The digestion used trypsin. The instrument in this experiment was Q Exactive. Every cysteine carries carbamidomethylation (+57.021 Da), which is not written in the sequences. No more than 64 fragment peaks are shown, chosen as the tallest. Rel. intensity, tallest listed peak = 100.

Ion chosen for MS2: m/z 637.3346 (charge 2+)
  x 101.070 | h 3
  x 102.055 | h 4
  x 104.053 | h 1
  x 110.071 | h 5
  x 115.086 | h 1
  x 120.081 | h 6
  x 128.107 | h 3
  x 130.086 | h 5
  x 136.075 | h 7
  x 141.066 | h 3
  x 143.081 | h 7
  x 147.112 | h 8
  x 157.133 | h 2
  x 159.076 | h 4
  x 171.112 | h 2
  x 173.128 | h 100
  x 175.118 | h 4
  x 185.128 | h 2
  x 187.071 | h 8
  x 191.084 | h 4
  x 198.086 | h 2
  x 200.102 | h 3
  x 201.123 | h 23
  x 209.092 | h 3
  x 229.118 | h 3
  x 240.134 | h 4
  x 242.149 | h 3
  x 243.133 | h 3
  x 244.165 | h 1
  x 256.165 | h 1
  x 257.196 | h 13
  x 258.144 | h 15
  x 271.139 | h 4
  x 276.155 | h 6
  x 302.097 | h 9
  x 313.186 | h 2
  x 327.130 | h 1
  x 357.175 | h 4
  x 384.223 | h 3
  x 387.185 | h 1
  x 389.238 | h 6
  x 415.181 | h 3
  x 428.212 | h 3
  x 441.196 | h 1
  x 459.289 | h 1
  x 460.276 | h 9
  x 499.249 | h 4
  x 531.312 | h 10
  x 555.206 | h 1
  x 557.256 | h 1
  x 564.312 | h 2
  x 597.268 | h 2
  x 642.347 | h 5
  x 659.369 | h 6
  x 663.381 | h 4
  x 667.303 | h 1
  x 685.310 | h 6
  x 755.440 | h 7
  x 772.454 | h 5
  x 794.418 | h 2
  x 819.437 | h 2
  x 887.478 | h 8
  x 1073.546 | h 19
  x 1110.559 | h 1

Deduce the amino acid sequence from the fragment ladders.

Charge 2+ and m/z 637.3346 put the neutral mass of the precursor at 1272.655 Da.

In the y series, reading runs from the C-terminus and begins at water plus a proton (19.018):
y1 147.112: +128.094 = K
y2 276.155: +129.043 = E
y3 389.238: +113.083 = L/I
y4 460.276: +71.038 = A
y5 531.312: +71.036 = A
y6 659.369: +128.057 = Q
y7 772.454: +113.085 = L/I
y8 887.478: +115.024 = D
y(n) 1073.546: +186.068 = perhaps W, or A + D, or E + G (order unknown)
Beyond the last y ion, up to the whole peptide (MH+): 200.12 = perhaps L/I + S, or T + V (order unknown)

b ladder, starting at 1.007 for a proton, read from the N-terminus:
b2 201.123: +200.116 = perhaps L/I + S, or T + V (order unknown)
b3 258.144: +57.021 = G
b4 387.185: +129.041 = E

Reading, N- to C-terminus: [200.116 Da]GEDLQAALEK (unresolved stretches are given as masses). L stands for leucine or isoleucine, which have the same mass.

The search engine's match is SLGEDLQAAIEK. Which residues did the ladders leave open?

200.116 = SL (calculated 200.116)
Total: 1272.656 Da calculated, 1272.655 Da from the precursor.

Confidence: secure
Peak annotations: {"a_2": 173.128, "b_2": 201.123, "y_10": 1073.546, "b_3": 258.144, "y_5": 531.312, "internal GED": 302.097, "y_4": 460.276, "y_1": 147.112, "internal GE": 187.071, "y_8": 887.478, "internal AA": 143.081, "y_2": 276.155, "y_3": 389.238, "y_6": 659.369, "y_1-NH3": 130.086, "y_6-NH3": 642.347, "y_7": 772.454, "E immonium": 102.055, "b_3-H2O": 240.134, "internal DLQ": 357.175, "internal QAA": 271.139, "internal GE-CO": 159.076, "internal DLQA": 428.212, "Q immonium": 101.070, "internal QA": 200.102, "internal LQ": 242.149, "internal LQAA": 384.223, "internal LGED": 415.181, "internal IE": 243.133, "internal DL": 229.118, "internal AI": 185.128, "internal LG": 171.112, "internal AI-CO": 157.133, "internal LQA": 313.186, "internal AAI": 256.165, "b_4": 387.185, "internal AA-CO": 115.086}